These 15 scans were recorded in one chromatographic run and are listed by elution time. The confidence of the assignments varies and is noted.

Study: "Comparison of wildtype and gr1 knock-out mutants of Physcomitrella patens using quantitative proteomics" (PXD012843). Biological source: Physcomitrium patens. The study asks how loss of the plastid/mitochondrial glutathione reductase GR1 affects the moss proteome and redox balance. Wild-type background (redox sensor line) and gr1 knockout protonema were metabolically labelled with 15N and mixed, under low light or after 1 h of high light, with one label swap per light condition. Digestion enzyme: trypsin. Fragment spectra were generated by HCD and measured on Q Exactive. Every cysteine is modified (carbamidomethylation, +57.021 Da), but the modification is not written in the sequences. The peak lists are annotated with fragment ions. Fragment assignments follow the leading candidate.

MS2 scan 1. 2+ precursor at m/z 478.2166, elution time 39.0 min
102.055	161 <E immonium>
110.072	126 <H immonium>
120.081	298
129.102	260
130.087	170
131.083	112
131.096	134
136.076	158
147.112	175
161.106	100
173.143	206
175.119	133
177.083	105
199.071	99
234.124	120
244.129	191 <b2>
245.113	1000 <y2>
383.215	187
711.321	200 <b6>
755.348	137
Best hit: KDSHGWPE, about even, 50%

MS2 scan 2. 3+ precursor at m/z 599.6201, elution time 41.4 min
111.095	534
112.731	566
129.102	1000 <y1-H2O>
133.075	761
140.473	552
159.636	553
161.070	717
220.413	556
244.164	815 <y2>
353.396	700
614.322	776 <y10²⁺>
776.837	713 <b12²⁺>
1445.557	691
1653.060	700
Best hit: HCRDPLEETREEPK picked at isotope +1, about even, 60%

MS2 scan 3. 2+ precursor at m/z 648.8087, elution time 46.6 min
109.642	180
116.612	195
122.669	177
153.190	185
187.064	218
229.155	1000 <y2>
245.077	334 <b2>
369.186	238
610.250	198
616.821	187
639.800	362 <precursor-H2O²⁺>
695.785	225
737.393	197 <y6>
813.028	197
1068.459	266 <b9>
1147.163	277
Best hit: EDVSEKDQHPL, more likely than not, 80%

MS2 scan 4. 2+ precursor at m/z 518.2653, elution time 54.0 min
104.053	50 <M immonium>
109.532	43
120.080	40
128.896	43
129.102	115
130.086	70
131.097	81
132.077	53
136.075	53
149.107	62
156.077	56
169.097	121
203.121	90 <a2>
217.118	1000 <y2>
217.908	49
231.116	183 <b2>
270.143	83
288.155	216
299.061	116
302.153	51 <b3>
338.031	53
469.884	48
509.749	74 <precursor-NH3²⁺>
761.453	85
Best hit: VMATGM[+15.9949]IVTP, about even, 50%

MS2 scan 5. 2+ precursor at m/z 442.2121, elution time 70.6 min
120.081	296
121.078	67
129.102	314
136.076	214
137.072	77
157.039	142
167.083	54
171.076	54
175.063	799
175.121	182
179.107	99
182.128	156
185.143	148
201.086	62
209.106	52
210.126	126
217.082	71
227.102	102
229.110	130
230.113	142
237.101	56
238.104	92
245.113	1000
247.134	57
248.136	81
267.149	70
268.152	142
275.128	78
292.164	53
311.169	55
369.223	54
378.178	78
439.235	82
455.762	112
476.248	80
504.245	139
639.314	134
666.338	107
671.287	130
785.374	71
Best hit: no reliable match

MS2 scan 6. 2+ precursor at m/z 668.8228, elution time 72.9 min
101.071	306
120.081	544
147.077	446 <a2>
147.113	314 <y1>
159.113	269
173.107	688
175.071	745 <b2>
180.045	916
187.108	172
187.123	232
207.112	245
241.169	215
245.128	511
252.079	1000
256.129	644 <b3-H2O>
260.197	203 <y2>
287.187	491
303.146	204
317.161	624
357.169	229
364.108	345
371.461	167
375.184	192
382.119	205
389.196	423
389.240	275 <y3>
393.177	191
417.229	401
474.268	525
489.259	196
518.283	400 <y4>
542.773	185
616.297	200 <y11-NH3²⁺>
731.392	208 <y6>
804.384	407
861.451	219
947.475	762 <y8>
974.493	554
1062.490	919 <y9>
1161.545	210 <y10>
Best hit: SSVDSENVEEIK picked at isotope +1, almost certain, 99%
Bonds covered: 8 of 11
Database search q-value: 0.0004
Residues the ladder does not order: S5-E6, N7-V8

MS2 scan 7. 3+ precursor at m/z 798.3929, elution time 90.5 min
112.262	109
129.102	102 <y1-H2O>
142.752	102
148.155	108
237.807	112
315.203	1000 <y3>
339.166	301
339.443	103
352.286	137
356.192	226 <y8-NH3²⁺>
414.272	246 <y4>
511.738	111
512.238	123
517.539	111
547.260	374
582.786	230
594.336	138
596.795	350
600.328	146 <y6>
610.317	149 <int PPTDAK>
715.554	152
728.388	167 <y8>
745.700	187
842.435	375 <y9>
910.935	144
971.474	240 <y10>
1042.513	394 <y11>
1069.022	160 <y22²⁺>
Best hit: ASPPTDAKPEDAAVAENGAADVPAK picked at isotope +1, highly likely, 90%
Bonds covered: 8 of 24
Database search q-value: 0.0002
Protein: Heat shock 70 kDa protein 14 (LOC112273044, A9S113)
Residues: 519-543
Residues the ladder does not order: A1-P3, P4-V14, G18-A19, A20-D21, P23-K25

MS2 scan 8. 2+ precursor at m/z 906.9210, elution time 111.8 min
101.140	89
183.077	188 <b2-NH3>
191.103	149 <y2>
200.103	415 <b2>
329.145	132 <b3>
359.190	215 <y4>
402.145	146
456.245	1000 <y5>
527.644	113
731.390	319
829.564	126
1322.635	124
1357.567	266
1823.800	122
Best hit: AQEFADTGIDHTAPPATA, highly likely, 90%
Precursor error: -2.8 ppm
Bonds covered: 5 of 17
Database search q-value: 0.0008
Protein: Uncharacterized protein (LOC112275113, A9SP58)
Residues: 7-24
Termini: one end was not made by the enzyme
Residues the ladder does not order: A1-Q2, F4-A13, P15-A16, T17-A18

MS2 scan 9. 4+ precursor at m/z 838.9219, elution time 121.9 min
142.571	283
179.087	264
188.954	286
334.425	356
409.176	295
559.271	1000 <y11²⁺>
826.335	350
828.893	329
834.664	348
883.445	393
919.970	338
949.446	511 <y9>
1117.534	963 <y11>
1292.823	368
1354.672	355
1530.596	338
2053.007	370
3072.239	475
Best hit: RSDIVNGVVDVEAPKGEAPEATPASEEGAETVK picked at isotope +1, about even, 60%

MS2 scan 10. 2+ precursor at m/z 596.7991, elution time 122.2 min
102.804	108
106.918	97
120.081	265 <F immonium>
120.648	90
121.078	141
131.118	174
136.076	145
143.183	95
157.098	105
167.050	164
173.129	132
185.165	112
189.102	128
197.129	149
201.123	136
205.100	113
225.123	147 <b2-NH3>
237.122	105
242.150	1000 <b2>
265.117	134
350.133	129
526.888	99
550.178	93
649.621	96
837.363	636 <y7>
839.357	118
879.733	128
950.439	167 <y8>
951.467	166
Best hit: LQIPDDEFSK picked at isotope +1, about even, 60%

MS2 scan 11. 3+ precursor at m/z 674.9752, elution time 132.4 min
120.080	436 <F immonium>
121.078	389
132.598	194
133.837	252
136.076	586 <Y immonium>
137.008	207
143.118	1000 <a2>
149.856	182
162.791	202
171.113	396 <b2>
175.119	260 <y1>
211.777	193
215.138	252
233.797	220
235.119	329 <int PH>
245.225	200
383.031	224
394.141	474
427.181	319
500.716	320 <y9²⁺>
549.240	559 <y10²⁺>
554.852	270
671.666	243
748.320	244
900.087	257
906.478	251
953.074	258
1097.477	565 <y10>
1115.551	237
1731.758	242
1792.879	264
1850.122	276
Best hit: GLEDLSYFPHESPAGSCR picked at isotope +1, about even, 60%

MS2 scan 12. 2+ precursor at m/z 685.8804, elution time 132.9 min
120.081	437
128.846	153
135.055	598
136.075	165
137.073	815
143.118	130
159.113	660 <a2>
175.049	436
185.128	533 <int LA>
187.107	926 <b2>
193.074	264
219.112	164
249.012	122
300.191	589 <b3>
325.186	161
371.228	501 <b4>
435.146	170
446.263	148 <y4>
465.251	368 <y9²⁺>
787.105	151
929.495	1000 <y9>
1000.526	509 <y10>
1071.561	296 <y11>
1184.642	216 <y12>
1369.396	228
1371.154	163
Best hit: SVLAAPTDGIGELK, highly likely, 90%
Precursor error: +0.7 ppm
Bonds covered: 5 of 13
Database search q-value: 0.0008
Protein: Dienelactone hydrolase domain-containing protein (LOC112273253, A0A2K1IWC1)
Residues: 183-196
Termini: one end was not made by the enzyme
Residues the ladder does not order: S1-V2, P6-I10, G11-K14

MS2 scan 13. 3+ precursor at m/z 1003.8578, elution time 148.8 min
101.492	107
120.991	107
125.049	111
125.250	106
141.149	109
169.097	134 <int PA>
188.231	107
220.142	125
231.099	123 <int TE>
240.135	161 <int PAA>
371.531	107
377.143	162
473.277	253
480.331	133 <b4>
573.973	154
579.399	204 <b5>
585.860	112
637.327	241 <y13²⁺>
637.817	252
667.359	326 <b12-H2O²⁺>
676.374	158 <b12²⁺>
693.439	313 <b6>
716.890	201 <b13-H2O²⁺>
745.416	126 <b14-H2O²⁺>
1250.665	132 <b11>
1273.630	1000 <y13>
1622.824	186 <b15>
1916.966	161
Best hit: RIPIVNPTTEETVGDIPAATSEDVDAAVK picked at isotope +1, highly likely, 90%
Bonds covered: 7 of 28
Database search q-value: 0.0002
Protein: Aldehyde dehydrogenase domain-containing protein (LOC112282775, A0A2K1KKP5)
Residues: 80-108
Residues the ladder does not order: R1-I4, P7-E11, V13-D15, P17-K29

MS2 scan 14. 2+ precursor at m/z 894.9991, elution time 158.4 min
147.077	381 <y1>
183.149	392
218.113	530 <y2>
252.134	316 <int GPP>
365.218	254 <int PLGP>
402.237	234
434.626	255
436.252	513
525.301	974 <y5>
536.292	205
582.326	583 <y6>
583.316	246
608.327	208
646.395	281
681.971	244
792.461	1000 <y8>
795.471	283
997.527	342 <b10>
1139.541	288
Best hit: IIGEVSQAAQPLGPPLAQ, highly likely, 90%
Precursor error: +3.1 ppm
Bonds covered: 5 of 17
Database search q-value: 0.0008
Termini: one end was not made by the enzyme
Residues the ladder does not order: I1-Q10, P11-L12, P14-L16

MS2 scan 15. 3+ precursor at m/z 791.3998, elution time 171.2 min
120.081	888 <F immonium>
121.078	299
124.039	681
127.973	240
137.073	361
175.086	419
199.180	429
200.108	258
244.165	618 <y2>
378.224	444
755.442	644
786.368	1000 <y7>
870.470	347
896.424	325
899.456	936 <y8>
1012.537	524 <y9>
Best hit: N[+0.9840]GTIIQFDDNAAVIINQEGNPK, less likely, 25%; else NGTIIQFDDN[+0.9840]AAVIINQEGNPK, less likely, 15%; else NGTIIQFDDNAAVIINQEGNPK picked at isotope +1, less likely, 15%
A deamidated peptide is hard to tell from a heavier isotope of the unmodified one.